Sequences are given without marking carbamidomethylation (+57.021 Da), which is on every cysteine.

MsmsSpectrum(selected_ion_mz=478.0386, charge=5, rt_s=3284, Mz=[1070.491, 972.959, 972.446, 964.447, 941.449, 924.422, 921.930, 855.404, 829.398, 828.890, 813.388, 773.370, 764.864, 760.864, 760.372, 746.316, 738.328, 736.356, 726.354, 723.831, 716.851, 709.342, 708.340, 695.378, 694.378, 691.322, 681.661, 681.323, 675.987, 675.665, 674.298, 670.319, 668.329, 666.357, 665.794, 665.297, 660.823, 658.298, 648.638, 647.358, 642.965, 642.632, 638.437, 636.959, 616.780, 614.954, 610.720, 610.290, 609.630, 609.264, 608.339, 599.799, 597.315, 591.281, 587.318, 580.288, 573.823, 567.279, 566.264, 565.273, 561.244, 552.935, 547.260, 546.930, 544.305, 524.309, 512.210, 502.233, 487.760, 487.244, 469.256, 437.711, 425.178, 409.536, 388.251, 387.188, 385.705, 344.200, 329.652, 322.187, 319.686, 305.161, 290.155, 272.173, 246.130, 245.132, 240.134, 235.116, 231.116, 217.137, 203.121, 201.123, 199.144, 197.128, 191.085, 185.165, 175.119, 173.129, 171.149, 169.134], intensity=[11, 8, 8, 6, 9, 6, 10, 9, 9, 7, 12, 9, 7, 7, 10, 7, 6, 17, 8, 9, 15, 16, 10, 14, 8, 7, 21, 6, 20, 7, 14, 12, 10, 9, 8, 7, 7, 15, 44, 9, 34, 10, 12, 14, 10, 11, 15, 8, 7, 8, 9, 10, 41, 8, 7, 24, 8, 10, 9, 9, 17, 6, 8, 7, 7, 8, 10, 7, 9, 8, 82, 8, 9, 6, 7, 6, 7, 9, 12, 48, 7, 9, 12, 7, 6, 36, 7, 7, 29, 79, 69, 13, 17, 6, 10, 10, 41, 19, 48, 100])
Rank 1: IMVVTGEHSPHKEQSEQFFR
Estimated confidence: 99%
Molecular formula: C105H160N30O32S
Matched intensity: 40%
Bond coverage: 17 of 19
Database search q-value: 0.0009
Measured neutral mass: 2385.157 Da
Peptide ends: one end was not made by the enzyme
Order not fixed by the main ion series: I1-M2, G6-E7
What each peak is: 175.119 is y1, 217.137 is a2, 245.132 is b2, 305.161 is y2-NH3, 322.187 is y2, 344.200 is b3, 387.188 is internal VTGE, 425.178 is internal TGEH, 469.256 is y3, 552.935 is y13+++, 580.288 is y4-NH3, 591.281 is y9-NH3++, 597.315 is y4, 599.799 is y9++, 614.954 is y15+++, 648.638 is y16+++, 668.329 is y10++, 681.661 is y17+++, 708.340 is y5-H2O, 716.851 is y11++, 726.354 is y5, 760.372 is y12++, 813.388 is y6, 828.890 is y13++, 829.398 is y13++ M+1, 921.930 is y15++, 924.422 is y7-NH3, 941.449 is y7, 972.446 is y16++, 1070.491 is y8

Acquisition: Sample species: Nematostella vectensis. Proteolysis was carried out with trypsin. Recorded with HCD fragmentation (instrument: Q Exactive).